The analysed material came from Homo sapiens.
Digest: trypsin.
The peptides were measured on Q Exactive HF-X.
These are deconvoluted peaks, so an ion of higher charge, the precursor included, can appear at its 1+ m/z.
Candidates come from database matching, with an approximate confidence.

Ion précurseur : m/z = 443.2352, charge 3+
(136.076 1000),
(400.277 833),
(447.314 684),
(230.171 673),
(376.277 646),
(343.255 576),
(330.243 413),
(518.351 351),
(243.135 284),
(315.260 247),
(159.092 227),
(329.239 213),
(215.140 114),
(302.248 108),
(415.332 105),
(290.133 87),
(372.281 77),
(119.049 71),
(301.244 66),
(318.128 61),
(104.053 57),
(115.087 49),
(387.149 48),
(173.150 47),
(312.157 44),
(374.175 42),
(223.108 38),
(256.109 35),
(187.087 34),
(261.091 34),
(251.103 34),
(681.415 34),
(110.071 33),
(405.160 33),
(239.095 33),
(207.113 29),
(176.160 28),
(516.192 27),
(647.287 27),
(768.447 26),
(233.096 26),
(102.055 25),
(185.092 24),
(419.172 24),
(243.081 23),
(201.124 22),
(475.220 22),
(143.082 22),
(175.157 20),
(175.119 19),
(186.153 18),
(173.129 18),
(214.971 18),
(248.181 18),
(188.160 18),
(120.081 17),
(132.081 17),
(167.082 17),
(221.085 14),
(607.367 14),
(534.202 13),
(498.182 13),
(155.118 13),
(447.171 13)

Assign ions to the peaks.
- E immonium, 102.06
- M immonium, 104.05
- AA-CO internal, 115.09
- Y immonium, 136.08
- AA internal, 143.08
- W immonium, 159.09
- a2, 215.14
- SY-CO internal, 223.11
- cleaved tag, 230.17
- EM-CO internal, 233.10
- EM-H2O internal, 243.08
- b2, 243.14
- SY internal, 251.10
- EM internal, 261.09
- MW-CO internal, 290.13
- MW internal, 318.13
- b3, 374.18
- y1, 376.28
- MWS-H2O internal, 387.15
- MWS internal, 405.16
- EMW internal, 447.17
- y2, 447.31
- y3, 518.35
- EMWS internal, 534.20
- b5, 647.29
- y4, 681.42
- y5, 768.45

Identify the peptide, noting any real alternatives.
IEMWSYAAK[TMT6plex]
Estimated confidence: 0.99
Runners-up: none in contention

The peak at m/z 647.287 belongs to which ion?
Peak at m/z 647.287, assigned b5: the first 5 residues (IEMWS), charge 1+.

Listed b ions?
b2, b3 and b5.